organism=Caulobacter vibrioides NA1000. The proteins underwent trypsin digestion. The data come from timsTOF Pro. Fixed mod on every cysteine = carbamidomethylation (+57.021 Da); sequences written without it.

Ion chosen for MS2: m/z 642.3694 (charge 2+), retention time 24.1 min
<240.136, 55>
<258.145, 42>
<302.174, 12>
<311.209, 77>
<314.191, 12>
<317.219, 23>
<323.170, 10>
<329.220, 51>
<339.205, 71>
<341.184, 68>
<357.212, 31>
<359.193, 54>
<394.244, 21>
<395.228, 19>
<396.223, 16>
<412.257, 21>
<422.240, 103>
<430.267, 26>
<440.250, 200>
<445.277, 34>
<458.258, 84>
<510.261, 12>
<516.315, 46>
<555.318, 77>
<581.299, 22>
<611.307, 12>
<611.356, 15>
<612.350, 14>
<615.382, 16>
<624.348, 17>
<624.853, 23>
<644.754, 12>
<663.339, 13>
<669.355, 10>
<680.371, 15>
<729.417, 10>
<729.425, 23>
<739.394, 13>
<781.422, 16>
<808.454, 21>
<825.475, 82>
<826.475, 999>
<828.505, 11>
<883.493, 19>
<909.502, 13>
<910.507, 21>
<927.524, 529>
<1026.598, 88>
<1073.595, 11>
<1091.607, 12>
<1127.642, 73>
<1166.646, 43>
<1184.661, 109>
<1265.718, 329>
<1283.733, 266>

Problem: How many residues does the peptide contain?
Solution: It has 13 residues.

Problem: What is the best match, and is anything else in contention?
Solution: VGTVTPNVAQAVK (99%)

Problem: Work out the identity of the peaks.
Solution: y3 (317.219), y4 (445.277), y5 (516.315), y6 (615.382), y7 (729.425), y8 (826.475), y9 (927.524), y10 (1026.598), y11 (1127.642), y12 (1184.661), b3 (258.145), b4 (357.212), b5 (458.258), b6 (555.318), b7 (669.355), y9-H2O (909.502), y9-NH3 (910.507), y12-H2O (1166.646), b3-H2O (240.136), b4-H2O (339.205), b5-H2O (440.250), a4 (329.220), a5 (430.267), prec (1283.733), int. GTVT (359.193)

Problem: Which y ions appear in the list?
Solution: y3, y4, y5, y6, y7, y8, y9, y10, y11 and y12.

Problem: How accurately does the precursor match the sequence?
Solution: The computed m/z is 642.3695; the error is therefore -0.2 ppm.

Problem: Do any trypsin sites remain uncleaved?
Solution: Missed cleavages: none.